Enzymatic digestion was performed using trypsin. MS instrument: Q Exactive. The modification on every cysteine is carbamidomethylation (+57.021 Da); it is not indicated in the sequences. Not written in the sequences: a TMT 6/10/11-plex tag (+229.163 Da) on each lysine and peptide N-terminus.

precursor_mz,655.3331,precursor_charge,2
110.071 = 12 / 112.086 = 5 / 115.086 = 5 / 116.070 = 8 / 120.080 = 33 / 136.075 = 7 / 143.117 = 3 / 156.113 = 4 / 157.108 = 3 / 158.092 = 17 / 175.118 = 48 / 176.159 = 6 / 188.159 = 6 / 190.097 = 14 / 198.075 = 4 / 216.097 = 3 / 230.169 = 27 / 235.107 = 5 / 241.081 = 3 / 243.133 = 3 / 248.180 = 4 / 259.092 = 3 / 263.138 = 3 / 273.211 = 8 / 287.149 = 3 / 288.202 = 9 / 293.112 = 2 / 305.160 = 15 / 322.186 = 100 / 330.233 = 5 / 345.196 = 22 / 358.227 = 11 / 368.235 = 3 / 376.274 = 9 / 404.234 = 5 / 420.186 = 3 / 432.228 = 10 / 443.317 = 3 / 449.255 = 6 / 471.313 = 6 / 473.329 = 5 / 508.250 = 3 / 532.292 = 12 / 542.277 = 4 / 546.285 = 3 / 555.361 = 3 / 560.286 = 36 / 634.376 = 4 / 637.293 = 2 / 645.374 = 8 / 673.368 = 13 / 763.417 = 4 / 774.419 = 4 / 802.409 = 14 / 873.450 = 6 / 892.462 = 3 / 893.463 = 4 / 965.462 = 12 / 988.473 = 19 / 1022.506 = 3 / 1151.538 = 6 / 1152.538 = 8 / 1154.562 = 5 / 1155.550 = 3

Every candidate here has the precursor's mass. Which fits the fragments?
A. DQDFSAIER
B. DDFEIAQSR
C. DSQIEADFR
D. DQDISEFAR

DSQIEADFR, choice C. Number of matched b and y ions: 3 for A, 3 for B, 12 for C and 3 for D.

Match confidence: confident, 99%
Ions assigned: 322.186 y2, 175.118 y1, 560.286 b3, 120.080 imm(F), 230.169 intact tag, 345.196 b1, 988.473 b7, 158.092 y1-17, 305.160 y2-17, 802.409 b5, 673.368 b4, 532.292 a3, 965.462 y8, 432.228 b2, 645.374 a4, 873.450 b6, 112.086 imm(R-17), 404.234 a2, 542.277 b3-18, 774.419 a5, 216.097 int(SQ), 508.250 y4, 157.108 y1-18, 420.186 y3-17, 243.133 int(IE), 637.293 y5